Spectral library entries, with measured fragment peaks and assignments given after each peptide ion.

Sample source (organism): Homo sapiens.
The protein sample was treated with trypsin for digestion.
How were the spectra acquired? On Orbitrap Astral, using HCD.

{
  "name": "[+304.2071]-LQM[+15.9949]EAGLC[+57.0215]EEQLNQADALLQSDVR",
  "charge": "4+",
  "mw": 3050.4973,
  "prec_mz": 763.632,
  "mz": [274.19, 546.36, 717.39, 1016.54, 411.72, 418.30, 950.49, 1087.57, 830.47, 347.20, 822.43, 604.30, 1063.57, 273.68, 901.51, 693.39, 175.12, 419.12, 476.25, 893.47, 290.08, 243.11, 547.18, 277.08, 1329.67, 242.15, 259.07, 475.75, 415.24, 369.14, 447.24, 389.21, 999.58, 315.13, 443.75, 315.20, 258.11, 143.12, 587.28, 1215.64],
  "relInt": [100, 84, 62, 56, 53, 49, 44, 43, 41, 41, 37, 36, 34, 31, 31, 28, 27, 24, 23, 22, 21, 20, 19, 18, 17, 15, 15, 14, 13, 13, 12, 12, 12, 12, 12, 11, 11, 10, 10, 10],
  "annotation": ["y2", "b2", "y6", "y9", "", "b1", "b6", "y10", "y7", "", "b4", "y5", "b7", "", "y8", "b3", "y1", "internal C[+57.0215]EE", "y4", "b5", "internal C[+57.0215]E", "internal NQ", "internal C[+57.0215]EEQ", "internal M[+15.9949]E", "y12", "internal QL", "internal M[+15.9949]E-18", "", "", "", "", "y3", "b7-64", "internal QAD", "", "", "internal EQ", "", "y5-17", "y11"]
}
Estimated probability: 99%

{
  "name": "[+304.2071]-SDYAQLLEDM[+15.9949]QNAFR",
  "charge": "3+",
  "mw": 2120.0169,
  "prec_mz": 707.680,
  "mz": [670.34, 869.43, 507.27, 962.43, 741.37, 718.36, 833.39, 1075.52, 136.08, 175.12, 371.19, 393.23, 1188.60, 841.44, 322.19, 635.33, 200.10, 159.09, 1026.43, 618.30, 758.40, 897.39, 1139.51, 491.76, 982.52, 774.70, 199.18, 451.32, 120.08, 740.37, 392.25, 490.24, 227.18, 887.99, 636.82, 374.10, 1008.42, 182.04, 576.51, 197.13],
  "relInt": [100, 97, 88, 67, 47, 39, 36, 31, 30, 25, 24, 19, 18, 16, 16, 16, 13, 12, 12, 11, 11, 10, 10, 10, 9, 9, 9, 9, 9, 9, 8, 7, 7, 7, 7, 6, 6, 6, 6, 6],
  "annotation": ["b3", "b5", "b2", "y8-64", "b4", "y6-64", "y7-64", "y9-64", "imm(Y)", "y1", "", "y3", "y10-64", "a5", "y2", "y5", "internal AQ", "", "y8", "y5-17", "", "y7", "y9", "", "b6", "", "internal LL-28", "", "imm(F)", "", "b1", "y4-17", "internal LL", "", "", "", "y8-18", "", "", ""]
}
Estimated probability: 99%

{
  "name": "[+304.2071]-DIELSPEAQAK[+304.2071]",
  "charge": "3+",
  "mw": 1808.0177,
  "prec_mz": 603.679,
  "mz": [634.37, 505.33, 765.42, 187.07, 406.26, 170.04, 1020.50, 451.32, 764.43, 173.06, 113.07, 662.37, 522.36, 905.47, 302.10, 862.48, 606.38, 227.10, 775.45, 284.09, 1077.52, 256.09, 747.40, 230.17, 737.41, 633.39, 844.47, 388.25, 114.05, 487.32, 533.32, 378.27, 145.06, 477.34, 420.24, 887.46, 244.11, 387.13, 272.11, 758.25],
  "relInt": [100, 44, 36, 36, 32, 24, 22, 20, 16, 15, 15, 14, 14, 14, 13, 13, 12, 12, 11, 9, 9, 9, 9, 9, 7, 7, 7, 6, 6, 5, 5, 5, 5, 5, 5, 4, 4, 4, 4, 4],
  "annotation": ["a3", "a2", "", "", "", "", "", "y1", "", "", "", "b3", "y2", "", "", "b5", "", "internal PE", "b4", "", "", "", "", "", "", "y3-17", "b5-18", "", "", "", "b2", "", "", "", "b1", "", "", "", "", ""]
}
Estimated probability: 99%

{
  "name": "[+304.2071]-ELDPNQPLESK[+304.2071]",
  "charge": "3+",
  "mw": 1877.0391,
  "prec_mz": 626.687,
  "mz": [662.37, 212.10, 667.39, 725.76, 451.32, 877.53, 880.69, 806.62, 434.25, 305.22, 792.05, 746.67, 690.58, 780.48, 746.99, 1244.13, 692.37, 598.29, 893.95, 323.13, 433.25, 183.15, 646.41, 538.35, 865.97, 284.12, 411.24, 487.25, 1114.51, 745.92, 1380.76, 1081.90, 800.36, 701.87, 714.88, 1153.63, 363.09, 263.11, 256.17, 772.38],
  "relInt": [100, 46, 31, 29, 28, 28, 26, 23, 23, 23, 22, 22, 22, 22, 22, 21, 21, 18, 16, 16, 16, 15, 15, 15, 15, 14, 14, 14, 14, 14, 13, 13, 13, 13, 12, 12, 12, 12, 12, 12],
  "annotation": ["b3", "", "y3", "", "y1", "y5", "", "", "b1", "intact tag", "", "", "", "y4", "", "", "", "", "", "", "", "", "", "y2", "", "", "", "", "", "", "", "", "", "", "", "", "", "", "", ""]
}
Estimated probability: 99%